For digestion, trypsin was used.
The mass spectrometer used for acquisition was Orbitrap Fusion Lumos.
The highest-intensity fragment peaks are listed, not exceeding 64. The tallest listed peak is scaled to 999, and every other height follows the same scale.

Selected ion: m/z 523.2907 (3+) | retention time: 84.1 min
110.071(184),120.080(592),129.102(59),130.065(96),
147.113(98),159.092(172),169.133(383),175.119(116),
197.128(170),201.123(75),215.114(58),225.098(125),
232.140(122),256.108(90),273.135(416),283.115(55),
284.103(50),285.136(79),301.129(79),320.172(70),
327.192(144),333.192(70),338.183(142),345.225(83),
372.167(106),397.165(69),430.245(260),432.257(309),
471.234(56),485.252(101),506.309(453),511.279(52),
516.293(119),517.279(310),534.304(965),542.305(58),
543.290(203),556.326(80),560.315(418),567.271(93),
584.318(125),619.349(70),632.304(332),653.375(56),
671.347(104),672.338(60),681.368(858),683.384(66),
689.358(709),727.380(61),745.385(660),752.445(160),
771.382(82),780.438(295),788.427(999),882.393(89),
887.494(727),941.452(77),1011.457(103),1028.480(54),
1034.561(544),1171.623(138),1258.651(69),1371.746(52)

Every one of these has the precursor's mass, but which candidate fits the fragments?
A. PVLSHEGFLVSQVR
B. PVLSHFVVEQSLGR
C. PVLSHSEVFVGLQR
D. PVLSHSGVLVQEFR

PVLSHFVVEQSLGR (B). Number of matched b and y ions: 7 for A, 16 for B, 7 for C and 7 for D.

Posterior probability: 99%
Assigned peaks:
- imm H, 110.07
- imm F, 120.08
- a2, 169.13
- y1, 175.12
- b2, 197.13
- internal-LS, 201.12
- y2-NH3, 215.11
- internal-SH, 225.10
- y2, 232.14
- internal-HF, 285.14
- internal-LSH-H2O, 320.17
- internal-LSH, 338.18
- y3, 345.23
- internal-SHF, 372.17
- y4, 432.26
- internal-SHFV, 471.23
- internal-LSHF, 485.25
- a5, 506.31
- b5-H2O, 516.29
- b5, 534.30
- y5-H2O, 542.31
- y5-NH3, 543.29
- y5, 560.32
- a6, 653.38
- y6-H2O, 671.35
- y6-NH3, 672.34
- b6, 681.37
- y6, 689.36
- a7, 752.45
- b7, 780.44
- y7, 788.43
- y8, 887.49
- y9, 1034.56
- y10, 1171.62
- y11, 1258.65
- y12, 1371.75